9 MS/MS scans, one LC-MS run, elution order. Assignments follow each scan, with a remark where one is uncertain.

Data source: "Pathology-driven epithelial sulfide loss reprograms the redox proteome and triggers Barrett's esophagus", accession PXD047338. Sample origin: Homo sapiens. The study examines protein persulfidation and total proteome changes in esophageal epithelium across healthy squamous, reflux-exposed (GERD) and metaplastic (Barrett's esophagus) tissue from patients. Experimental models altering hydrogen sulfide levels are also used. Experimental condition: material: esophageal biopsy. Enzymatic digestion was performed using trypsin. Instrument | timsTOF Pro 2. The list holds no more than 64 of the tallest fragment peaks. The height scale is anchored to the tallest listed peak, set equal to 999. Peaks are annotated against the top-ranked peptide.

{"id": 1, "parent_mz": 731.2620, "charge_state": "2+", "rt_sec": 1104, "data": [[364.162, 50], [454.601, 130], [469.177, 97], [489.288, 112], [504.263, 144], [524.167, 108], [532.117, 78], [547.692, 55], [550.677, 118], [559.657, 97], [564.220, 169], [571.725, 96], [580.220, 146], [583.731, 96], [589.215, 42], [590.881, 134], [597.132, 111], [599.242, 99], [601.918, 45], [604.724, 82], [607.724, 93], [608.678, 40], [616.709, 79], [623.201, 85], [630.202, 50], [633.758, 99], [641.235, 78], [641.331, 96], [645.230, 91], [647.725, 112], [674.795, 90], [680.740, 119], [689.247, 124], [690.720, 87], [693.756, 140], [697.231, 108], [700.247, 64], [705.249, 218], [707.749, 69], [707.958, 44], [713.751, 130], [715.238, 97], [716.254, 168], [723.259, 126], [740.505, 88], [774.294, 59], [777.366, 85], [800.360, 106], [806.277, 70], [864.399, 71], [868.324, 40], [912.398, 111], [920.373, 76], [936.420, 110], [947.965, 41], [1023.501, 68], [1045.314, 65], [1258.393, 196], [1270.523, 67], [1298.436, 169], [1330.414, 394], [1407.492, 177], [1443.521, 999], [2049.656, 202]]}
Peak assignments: -
First choice: none found

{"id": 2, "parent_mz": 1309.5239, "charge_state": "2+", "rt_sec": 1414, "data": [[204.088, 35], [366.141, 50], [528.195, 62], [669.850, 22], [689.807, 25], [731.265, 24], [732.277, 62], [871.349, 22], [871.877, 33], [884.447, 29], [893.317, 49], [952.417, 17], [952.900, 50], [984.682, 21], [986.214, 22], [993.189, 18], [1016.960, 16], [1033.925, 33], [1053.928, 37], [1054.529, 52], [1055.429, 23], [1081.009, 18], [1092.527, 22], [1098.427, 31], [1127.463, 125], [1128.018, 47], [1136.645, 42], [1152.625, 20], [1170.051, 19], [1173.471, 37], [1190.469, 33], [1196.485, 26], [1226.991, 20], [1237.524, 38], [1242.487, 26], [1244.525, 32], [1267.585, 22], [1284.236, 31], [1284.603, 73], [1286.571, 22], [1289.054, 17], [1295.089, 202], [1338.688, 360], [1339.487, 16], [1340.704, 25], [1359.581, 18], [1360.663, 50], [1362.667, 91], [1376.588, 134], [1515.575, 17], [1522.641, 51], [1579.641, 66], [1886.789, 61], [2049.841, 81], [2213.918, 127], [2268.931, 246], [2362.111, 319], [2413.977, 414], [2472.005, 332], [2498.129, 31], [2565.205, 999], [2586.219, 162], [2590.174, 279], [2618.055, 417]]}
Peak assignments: -
First choice: no reliable match

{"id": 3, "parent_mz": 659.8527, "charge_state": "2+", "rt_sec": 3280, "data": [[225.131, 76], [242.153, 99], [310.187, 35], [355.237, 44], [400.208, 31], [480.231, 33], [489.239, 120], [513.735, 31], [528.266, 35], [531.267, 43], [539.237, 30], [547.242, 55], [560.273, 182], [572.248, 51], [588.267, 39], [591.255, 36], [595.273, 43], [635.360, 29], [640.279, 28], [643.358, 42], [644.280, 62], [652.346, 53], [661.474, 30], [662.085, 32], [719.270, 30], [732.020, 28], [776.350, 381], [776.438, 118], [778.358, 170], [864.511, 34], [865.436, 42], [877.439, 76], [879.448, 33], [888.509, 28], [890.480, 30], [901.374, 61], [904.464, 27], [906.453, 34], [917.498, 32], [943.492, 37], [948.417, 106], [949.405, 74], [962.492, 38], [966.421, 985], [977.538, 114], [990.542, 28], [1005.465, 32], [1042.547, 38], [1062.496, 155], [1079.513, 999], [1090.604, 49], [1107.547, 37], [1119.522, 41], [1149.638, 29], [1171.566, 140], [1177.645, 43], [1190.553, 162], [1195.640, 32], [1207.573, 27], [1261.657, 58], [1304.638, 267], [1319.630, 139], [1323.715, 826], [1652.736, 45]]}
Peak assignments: -
First choice: not identified

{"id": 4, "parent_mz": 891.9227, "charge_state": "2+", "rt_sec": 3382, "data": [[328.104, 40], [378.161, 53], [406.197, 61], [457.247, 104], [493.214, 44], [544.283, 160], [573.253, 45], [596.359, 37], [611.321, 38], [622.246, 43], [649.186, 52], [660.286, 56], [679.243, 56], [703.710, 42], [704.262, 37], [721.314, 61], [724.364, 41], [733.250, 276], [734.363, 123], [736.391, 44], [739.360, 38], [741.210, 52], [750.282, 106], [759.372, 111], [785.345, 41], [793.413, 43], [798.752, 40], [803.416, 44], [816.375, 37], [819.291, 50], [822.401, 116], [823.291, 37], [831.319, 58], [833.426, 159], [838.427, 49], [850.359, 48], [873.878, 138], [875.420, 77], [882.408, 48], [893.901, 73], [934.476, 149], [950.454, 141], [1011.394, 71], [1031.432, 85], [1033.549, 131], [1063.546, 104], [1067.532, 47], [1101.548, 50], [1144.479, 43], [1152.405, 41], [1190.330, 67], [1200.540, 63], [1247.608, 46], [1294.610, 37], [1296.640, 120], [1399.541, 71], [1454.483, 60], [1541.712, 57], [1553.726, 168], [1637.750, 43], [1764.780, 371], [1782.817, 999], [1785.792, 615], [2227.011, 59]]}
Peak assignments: -
First choice: unassigned

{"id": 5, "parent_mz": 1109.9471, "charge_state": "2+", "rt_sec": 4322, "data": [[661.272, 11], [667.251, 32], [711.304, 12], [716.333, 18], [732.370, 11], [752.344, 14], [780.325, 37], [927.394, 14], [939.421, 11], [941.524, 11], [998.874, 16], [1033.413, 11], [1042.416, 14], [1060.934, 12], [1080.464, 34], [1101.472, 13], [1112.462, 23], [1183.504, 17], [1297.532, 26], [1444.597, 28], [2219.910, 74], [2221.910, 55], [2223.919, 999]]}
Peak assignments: -
First choice: unidentified

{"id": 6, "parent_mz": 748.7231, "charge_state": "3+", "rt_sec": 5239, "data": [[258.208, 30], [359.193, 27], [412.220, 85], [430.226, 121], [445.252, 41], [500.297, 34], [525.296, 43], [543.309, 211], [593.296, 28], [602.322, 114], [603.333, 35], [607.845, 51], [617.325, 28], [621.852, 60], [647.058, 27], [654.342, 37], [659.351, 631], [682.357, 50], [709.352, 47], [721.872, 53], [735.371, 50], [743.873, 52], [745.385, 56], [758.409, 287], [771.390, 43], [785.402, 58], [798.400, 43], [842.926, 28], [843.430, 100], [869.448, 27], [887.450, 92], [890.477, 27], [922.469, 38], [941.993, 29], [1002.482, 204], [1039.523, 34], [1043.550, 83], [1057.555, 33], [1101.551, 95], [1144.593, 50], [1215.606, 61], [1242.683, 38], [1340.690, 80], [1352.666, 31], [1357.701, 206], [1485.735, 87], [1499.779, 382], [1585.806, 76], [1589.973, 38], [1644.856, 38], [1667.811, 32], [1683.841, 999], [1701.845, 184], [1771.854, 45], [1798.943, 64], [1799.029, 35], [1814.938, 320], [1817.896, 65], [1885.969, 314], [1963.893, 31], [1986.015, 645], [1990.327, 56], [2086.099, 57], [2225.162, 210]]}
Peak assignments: -
First choice: unassigned

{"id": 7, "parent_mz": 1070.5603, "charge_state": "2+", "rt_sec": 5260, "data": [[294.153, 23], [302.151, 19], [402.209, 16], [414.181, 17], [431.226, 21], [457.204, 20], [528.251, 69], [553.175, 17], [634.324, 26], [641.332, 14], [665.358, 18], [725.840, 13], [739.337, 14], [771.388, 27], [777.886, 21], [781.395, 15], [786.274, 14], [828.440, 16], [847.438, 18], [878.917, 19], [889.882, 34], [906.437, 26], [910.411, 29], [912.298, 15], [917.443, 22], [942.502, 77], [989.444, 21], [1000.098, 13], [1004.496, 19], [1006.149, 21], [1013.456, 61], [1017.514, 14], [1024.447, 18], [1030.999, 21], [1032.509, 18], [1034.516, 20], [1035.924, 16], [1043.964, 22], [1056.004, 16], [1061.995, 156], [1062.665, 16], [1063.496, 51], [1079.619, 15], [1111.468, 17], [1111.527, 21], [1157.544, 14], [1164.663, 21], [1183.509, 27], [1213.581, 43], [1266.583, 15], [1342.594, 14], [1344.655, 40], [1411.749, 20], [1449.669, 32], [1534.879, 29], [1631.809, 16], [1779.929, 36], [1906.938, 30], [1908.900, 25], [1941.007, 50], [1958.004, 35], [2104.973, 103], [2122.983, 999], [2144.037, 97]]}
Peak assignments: -
First choice: unassigned

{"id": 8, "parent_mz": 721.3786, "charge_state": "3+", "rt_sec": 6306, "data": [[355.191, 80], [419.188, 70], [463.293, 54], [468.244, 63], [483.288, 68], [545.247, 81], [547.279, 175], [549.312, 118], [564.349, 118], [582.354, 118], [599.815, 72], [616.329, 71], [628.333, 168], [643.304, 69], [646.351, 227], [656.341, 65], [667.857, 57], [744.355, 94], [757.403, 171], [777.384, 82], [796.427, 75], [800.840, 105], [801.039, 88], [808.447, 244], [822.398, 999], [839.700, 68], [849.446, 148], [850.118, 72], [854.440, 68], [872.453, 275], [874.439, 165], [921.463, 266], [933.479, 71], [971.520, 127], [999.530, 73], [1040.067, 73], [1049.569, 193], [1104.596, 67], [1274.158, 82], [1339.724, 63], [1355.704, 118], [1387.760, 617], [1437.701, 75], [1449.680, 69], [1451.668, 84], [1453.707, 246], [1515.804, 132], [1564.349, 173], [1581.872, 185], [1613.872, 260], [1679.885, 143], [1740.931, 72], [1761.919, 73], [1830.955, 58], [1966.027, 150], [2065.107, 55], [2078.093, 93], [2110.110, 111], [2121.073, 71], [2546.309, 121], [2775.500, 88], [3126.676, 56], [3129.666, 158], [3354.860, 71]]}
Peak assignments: -
First choice: not identified

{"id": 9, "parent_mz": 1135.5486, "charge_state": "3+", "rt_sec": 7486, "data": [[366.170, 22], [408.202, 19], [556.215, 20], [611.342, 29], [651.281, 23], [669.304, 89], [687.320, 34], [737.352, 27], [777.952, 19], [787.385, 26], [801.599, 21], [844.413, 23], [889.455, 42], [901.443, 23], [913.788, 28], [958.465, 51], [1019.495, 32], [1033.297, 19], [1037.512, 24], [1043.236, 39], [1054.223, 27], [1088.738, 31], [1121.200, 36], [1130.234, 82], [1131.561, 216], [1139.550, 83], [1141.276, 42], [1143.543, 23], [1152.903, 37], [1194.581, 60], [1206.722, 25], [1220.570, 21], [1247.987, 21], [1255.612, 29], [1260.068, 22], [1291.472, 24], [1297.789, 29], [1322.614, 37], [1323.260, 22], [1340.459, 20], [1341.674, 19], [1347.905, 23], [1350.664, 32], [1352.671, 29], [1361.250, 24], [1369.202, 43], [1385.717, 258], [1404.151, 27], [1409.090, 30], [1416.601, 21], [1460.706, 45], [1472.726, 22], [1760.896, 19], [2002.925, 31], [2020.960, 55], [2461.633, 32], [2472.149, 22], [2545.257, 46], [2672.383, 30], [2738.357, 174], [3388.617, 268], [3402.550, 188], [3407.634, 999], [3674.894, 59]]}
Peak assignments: -
First choice: unknown